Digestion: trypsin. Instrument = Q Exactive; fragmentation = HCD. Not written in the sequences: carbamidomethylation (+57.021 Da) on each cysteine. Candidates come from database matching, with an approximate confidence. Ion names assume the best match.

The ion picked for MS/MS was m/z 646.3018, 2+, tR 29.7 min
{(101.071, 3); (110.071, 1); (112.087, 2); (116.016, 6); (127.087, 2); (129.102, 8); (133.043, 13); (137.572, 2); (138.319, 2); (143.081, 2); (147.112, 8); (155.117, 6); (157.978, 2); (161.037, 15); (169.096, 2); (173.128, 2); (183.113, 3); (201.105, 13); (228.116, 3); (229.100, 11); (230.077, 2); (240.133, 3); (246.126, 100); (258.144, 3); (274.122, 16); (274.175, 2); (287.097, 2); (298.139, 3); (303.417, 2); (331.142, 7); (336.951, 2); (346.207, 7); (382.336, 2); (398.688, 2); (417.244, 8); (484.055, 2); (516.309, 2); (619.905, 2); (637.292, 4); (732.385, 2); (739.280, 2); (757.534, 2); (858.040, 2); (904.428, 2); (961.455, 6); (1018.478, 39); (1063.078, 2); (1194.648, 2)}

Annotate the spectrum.
101.071 is Imm-Q, 129.102 is y(1)-H2O, 133.043 is a(1), 143.081 is internal-AA, 147.112 is y(1), 230.077 is internal-GGD, 246.126 is a(2), 258.144 is y(2)-NH3, 274.122 is b(2), 287.097 is internal-GGGD, 331.142 is b(3), 346.207 is y(3), 417.244 is y(4), 516.309 is y(5), 637.292 is p-H2O^2, 732.385 is y(7), 904.428 is y(9), 961.455 is y(10), 1018.478 is y(11)

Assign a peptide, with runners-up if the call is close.
CIGGGDDTVAAQK
Conf.: very strong

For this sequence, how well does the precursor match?
The m/z should be 646.3010 in theory, so the error is +1.3 ppm.

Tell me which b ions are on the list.
b2 and b3.

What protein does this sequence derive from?
Bm6366, isoform a (bma-glrx-10, A0A0H5S0A5), residues 90 to 102.